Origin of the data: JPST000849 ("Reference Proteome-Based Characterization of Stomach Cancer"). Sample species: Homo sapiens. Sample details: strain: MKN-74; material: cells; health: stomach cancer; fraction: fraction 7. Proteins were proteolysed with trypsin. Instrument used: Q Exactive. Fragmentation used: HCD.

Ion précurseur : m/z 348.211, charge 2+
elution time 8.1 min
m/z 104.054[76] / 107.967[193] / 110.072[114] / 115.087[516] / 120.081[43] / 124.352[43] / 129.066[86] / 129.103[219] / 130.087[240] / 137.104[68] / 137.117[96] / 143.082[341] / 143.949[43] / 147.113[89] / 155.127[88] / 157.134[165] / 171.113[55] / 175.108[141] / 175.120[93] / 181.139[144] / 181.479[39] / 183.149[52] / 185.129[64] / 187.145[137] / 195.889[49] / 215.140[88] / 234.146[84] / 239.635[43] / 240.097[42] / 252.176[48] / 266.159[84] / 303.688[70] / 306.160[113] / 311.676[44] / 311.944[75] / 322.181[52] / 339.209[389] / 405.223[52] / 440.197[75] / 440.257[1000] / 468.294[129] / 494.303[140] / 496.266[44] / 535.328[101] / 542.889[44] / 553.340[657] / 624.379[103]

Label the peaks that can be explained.
* 181.139 = y1
* 252.176 = y2
* 339.209 = y3
* 440.257 = y4
* 553.340 = y5
* 624.379 = y6
* 143.082 = b2
* 322.181 = y3-17
* 535.328 = y5-18
* 303.688 = y6-18^2
* 115.087 = a2
* 157.134 = internal AL-28
* 185.129 = internal AL
* 187.145 = internal LT-28
* 215.140 = internal LT

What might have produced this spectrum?
AALTSAR[Label:13C(6)]
Est. probability: 99%

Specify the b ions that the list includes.
b2.

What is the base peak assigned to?
m/z 440.257 represents y4, namely the last 4 residues (TSAR), charge 1+.